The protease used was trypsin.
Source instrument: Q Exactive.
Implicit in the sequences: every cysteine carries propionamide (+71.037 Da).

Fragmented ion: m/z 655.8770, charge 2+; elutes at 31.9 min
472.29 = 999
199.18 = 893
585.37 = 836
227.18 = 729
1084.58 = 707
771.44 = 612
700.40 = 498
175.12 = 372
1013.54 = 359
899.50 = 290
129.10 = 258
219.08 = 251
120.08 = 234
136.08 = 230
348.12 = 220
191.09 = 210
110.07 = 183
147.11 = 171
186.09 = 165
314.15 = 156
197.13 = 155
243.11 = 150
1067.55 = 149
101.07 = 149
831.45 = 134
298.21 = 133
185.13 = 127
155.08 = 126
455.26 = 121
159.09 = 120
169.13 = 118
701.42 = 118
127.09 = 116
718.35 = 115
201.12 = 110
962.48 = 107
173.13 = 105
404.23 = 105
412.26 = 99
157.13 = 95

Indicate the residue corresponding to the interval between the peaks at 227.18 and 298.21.
It works out to 71.03, which fits alanine (A) (residue mass 71.04).

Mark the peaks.
175.12 = y1 +R | 472.29 = y4 +PSI | 585.37 = y5 +I | 700.40 = y6 +D | 771.44 = y7 +A | 899.50 = y8 +Q | 1013.54 = y9 +N | 1084.58 = y10 +A | 227.18 = b2 +IL | 298.21 = b3 +A | 412.26 = b4 +N | 455.26 = y4-NH3 | 1067.55 = y10-NH3 | 199.18 = a2 | 157.13 = internal LA-CO | 173.13 = internal SI-CO | 185.13 = internal LA | 186.09 = internal AN | 201.12 = internal SI | 243.11 = internal NQ | 314.15 = internal ANQ | 101.07 = Imm-Q

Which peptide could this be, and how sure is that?
ILANQADIPSIR
Confidence: 99%

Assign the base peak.
That peak, m/z 472.29, is y4: the last 4 residues (PSIR), charge 1+.